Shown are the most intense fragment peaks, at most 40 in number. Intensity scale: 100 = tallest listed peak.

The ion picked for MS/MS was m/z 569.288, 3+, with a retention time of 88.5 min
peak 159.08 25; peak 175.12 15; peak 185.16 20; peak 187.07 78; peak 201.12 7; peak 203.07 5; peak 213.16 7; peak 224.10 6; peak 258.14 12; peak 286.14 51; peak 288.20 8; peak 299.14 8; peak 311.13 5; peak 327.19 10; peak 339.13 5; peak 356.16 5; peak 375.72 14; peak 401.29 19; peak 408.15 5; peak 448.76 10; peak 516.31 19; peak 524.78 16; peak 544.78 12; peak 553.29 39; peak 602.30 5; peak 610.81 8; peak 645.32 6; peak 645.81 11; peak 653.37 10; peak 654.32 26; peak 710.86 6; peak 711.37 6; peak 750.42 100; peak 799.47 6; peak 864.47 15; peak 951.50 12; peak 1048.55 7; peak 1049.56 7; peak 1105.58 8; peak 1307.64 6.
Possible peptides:
1. GEVISDGPSNPHDILR (0.99)
PTMs: none; Intensity explained: 94%; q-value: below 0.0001; Neutral mass: 1704.842 Da; Order taken from the database: G1-E2
Fragment annotation: 175.12 y1, 288.20 y2, 401.29 y3, 516.31 y4, 653.37 y5, 327.19 y5²⁺, 750.42 y6, 375.72 y6²⁺, 864.47 y7, 951.50 y8, 1048.55 y9, 524.78 y9²⁺, 1105.58 y10, 553.29 y10²⁺, 610.81 y11²⁺, 1307.64 y12, 654.32 y12²⁺, 710.86 y13²⁺, 187.07 b2, 286.14 b3, 544.78 y10-NH3²⁺, 645.32 y12-H2O²⁺, 645.81 y12-NH3²⁺, 159.08 a2, 258.14 a3, 185.16 int VI-CO, 201.12 int IS, 203.07 int SD, 213.16 int VI, 299.14 int PSN, 356.16 int GPSN, 711.37 y13²⁺ 13C, 1049.56 y9 13C

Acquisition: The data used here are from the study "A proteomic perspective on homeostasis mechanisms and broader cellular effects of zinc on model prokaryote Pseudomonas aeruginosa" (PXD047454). The sample under study is from Pseudomonas aeruginosa PAO1. The enzyme used for digestion was trypsin. Measurements were performed with Q Exactive as the instrument.